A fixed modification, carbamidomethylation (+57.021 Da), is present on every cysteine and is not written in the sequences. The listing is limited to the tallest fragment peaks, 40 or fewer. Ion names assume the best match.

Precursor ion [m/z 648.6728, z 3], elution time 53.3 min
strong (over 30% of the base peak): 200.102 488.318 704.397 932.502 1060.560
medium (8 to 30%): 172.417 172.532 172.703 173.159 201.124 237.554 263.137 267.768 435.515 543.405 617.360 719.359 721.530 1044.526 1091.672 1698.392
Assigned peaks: 488.318 = y4, 617.360 = y5 +E, 704.397 = y6 +S, 932.502 = y8 +DL, 1060.560 = y9 +Q, 200.102 = b2 +AQ, 201.124 = internal LS
Candidates, best first:
1. AQSPSTQAIQDLSESLIR, probable
Monoisotopic mass: 1942.9960 Da; Explained intensity: 51%; Bonds covered: 6 of 17; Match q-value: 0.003; Measured neutral mass: 1942.997 Da; Order not fixed by the main ion series: A1-Q2, S3-I9, D11-L12, S15-R18

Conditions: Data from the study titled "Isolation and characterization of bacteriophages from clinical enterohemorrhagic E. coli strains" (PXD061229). Conditions of this sample: organism: Escherichia phage; strain: phi345; material: CsCl-purified phage particles; shiga toxin gene: stx2a present. The sample was digested using trypsin. Peptides were fragmented with HCD and the spectra were recorded on Orbitrap Fusion Lumos.